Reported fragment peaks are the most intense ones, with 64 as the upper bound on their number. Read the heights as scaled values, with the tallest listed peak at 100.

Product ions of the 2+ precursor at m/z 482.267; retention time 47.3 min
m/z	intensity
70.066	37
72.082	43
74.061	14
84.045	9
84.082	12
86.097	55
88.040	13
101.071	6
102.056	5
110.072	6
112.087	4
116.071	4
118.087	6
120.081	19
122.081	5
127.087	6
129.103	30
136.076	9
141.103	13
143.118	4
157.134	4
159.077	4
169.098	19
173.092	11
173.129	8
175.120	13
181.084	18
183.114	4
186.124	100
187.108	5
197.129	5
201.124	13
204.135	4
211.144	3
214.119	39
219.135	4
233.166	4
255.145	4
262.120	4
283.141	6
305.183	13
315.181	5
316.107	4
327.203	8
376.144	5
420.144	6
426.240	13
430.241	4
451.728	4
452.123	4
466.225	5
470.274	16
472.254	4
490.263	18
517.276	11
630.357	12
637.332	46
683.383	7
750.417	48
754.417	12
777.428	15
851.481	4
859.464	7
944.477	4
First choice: NVIFGQTGK
Confidence: very high, 98%
Molecular formula: C43H70N12O13
Explained intensity: 56%
Cleavages seen: 5 of 8
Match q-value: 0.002
Taxon: Homo sapiens
Fragment matches:
72.082 Imm-V
74.061 Imm-T
84.045 Imm-Q-NH3
84.082 Imm-K-NH3
86.097 Imm-L/I
101.071 Imm-Q
120.081 Imm-F
129.103 y(1)-H2O
159.077 int(TG)
186.124 a(2)
187.108 y(2)-NH3
204.135 y(2)
214.119 b(2)
305.183 y(3)
327.203 b(3)
472.254 y(5)-H2O
490.263 y(5)
637.332 y(6)
750.417 y(7)
Probable second peptide in the scan: LPANVPTPR/2 at m/z 482.78, with y(1) 175.120, b(2) 211.144, y(4) 470.274, y(6) 683.383, y(7) 754.417, y(8) 851.481

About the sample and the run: Species sampled: Homo sapiens. The sample: extract: MHC class I immunoprecipitated peptides. Which protease was used? None; the peptides were measured undigested. Acquisition was done on orbitrap.